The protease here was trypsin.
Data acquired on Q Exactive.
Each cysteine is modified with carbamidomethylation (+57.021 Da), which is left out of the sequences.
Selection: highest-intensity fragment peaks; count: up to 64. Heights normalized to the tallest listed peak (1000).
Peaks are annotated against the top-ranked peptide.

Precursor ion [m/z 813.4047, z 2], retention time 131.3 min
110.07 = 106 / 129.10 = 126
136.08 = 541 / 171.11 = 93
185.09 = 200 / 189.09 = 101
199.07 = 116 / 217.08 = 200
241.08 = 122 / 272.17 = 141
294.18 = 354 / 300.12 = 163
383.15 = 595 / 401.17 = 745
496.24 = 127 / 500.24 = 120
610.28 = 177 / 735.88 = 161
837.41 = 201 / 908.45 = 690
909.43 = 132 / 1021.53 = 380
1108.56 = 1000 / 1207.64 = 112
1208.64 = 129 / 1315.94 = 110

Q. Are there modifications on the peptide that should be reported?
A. None to report.

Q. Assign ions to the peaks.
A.
294.18  y2 +FK
496.24  y4 +SD
610.28  y5 +N
837.41  y7 +NL
908.45  y8 +A
1021.53  y9 +L
1108.56  y10 +S
1207.64  y11 +V
217.08  b2 +DT
129.10  y1-H2O
199.07  b2-H2O
300.12  b3-H2O
401.17  b4-H2O
500.24  b5-H2O
189.09  a2
1208.64  y11 iso1

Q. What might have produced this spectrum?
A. DTTTVSLANLNSDFK (high)

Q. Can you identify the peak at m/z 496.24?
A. The peak at m/z 496.24 is the ion y4, which here means the last 4 residues (SDFK), charge 1+.